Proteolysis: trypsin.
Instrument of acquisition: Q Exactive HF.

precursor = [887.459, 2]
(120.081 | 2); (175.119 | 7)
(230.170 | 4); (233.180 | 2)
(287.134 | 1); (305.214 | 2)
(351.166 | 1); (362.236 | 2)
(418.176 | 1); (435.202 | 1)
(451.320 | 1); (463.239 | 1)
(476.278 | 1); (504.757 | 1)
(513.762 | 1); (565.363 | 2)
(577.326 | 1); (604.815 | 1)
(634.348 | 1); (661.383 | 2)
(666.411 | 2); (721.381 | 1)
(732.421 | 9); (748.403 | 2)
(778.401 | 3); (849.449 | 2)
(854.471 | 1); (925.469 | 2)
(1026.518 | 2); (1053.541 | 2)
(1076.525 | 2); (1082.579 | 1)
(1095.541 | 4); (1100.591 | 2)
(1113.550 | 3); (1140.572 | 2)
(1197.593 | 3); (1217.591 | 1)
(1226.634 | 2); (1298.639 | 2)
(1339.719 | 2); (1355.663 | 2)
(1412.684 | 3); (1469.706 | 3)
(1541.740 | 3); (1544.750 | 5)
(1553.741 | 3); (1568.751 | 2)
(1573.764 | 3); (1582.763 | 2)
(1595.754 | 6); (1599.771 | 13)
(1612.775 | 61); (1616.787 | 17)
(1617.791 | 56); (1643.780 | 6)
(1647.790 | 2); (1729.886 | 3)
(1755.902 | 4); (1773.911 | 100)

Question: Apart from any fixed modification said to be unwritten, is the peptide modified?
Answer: Yep: a TMTpro tag on the N-terminus.

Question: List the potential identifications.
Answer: [TMTpro]-GGGTGSGFTSLLMER, probability 99%

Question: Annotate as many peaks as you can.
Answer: 175.119 -> y1+ | 435.202 -> y3+ | 748.403 -> y6+ | 849.449 -> y7+ | 1053.541 -> y9+ | 1140.572 -> y10+ | 1197.593 -> y11+ | 1298.639 -> y12+ | 1355.663 -> y13+ | 1412.684 -> y14+ | 362.236 -> b1+ | 476.278 -> b3+ | 577.326 -> b4+ | 634.348 -> b5+ | 721.381 -> b6+ | 778.401 -> b7+ | 925.469 -> b8+ | 1026.518 -> b9+ | 1113.550 -> b10+ | 1226.634 -> b11+ | 1339.719 -> b12+ | 287.134 -> y2-NH3+ | 418.176 -> y3-NH3+ | 1095.541 -> b10-H2O+ | 1773.911 -> precursor+ | 120.081 -> immonium F | 305.214 -> intact tag

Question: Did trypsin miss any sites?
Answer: None.

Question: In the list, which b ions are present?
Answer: b1, b3, b4, b5, b6, b7, b8, b9, b10, b11 and b12.

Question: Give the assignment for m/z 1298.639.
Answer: Ion: y12+. m/z: 1298.639. Corresponds to the last 12 residues (TGSGFTSLLMER), charge 1+.

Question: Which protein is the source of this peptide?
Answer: Tubulin alpha-8 chain (Tuba8, Q6AY56), residues 142 to 156; the same sequence is also encoded elsewhere (other genes: 8).